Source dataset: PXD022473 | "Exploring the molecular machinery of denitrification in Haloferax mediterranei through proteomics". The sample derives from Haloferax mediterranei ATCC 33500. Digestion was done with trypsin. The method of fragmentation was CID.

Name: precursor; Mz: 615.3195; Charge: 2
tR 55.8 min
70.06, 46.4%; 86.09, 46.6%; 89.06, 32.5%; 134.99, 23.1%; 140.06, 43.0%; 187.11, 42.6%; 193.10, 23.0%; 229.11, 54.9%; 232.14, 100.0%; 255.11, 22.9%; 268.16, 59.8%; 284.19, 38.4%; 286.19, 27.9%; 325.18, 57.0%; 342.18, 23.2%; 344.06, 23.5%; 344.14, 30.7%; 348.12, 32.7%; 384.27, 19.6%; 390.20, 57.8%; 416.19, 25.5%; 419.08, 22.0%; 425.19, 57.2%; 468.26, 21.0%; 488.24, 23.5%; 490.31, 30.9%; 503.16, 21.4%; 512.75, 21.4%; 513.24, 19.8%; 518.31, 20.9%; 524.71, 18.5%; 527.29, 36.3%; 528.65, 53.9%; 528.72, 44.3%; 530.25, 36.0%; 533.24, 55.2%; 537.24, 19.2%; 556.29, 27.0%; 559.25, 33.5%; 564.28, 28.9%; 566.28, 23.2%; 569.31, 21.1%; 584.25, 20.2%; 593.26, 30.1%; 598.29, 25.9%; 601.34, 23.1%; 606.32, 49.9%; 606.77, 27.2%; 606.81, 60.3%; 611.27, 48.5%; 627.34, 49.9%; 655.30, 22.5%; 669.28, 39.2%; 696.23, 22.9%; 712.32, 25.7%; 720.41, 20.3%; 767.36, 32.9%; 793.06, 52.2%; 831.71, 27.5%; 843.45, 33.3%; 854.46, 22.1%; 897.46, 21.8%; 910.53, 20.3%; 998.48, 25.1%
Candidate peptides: {"LGPLHTTYDGR": "98%"}
Precursor mass error: +3.6 ppm
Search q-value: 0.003
Neutral mass: 1228.624 Da
Fragment matches:
232.14  y_2
611.27  y_5
712.32  y_6
425.19  y_7^2+
268.16  b_3
518.31  b_5
720.41  b_7
998.48  b_9
593.26  y_5-H2O
416.19  y_7-H2O^2+
601.34  b_6-H2O
490.31  a_5
606.32  precursor-H2O^2+
606.81  precursor-NH3^2+
70.06  immonium P
86.09  immonium L/I